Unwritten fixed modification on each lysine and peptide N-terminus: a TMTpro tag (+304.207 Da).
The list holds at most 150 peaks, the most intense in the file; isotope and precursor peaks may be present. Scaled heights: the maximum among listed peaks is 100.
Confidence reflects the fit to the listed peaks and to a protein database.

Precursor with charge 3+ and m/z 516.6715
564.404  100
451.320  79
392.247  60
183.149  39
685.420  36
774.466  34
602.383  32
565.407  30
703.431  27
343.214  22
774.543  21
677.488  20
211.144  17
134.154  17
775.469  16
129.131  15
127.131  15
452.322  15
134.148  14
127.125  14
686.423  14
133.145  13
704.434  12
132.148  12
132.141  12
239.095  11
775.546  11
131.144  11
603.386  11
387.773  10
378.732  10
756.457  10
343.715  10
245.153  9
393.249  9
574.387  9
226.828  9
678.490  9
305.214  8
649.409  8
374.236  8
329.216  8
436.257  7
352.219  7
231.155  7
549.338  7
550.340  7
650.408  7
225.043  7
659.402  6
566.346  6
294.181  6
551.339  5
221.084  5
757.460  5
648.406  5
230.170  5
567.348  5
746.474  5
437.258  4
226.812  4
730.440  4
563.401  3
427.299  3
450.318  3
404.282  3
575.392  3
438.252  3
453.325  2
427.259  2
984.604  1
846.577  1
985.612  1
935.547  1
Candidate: SPLTAPILK
Certainty: near certain, 99%
Close rivals: none
Molecular formula: C60[13C]14H128N12[15N]4O18
Calculated monoisotopic mass: 1546.9944 Da
Matched intensity: 78%
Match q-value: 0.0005
Taxon: Bdellovibrio bacteriovorus
Precursor neutral mass: 1546.993 Da
Peak annotations: y2 at 564.40, y1 at 451.32, b1 at 392.25, int PL-28 at 183.15, b4-18 at 685.42, b5 at 774.47, b3 at 602.38, y2 13C at 565.41, b4 at 703.43, y4 at 774.54, y3 at 677.49, int PL at 211.14, reporter at 134.15, b5 13C at 775.47, reporter at 129.13, reporter at 127.13, y1 13C at 452.32, reporter at 134.15, reporter at 127.13, b4-18 13C at 686.42, reporter at 133.15, b4 13C at 704.43, reporter at 132.15, reporter at 132.14, y4 13C at 775.55, reporter at 131.14, b3 13C at 603.39, y4^2+ at 387.77, b5-18 at 756.46, b1 13C at 393.25, a3 at 574.39, y3 13C at 678.49, cleaved tag at 305.21, b5-18 13C at 757.46, a5 at 746.47, a3 13C at 575.39, y1 13C2 at 453.33, b7 at 984.60, b7 13C at 985.61

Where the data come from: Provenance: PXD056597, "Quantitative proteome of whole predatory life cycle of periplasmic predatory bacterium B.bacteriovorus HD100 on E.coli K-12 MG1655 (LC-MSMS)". Species sampled: Bdellovibrio bacteriovorus HD100. Experimental condition: strain: HD100 and K-12 MG1655; material: cell pellet; genotype: wild type; medium: Ca/HEPES buffer. For digestion, trypsin was used. Tandem mass spectra were obtained on Orbitrap Fusion Lumos.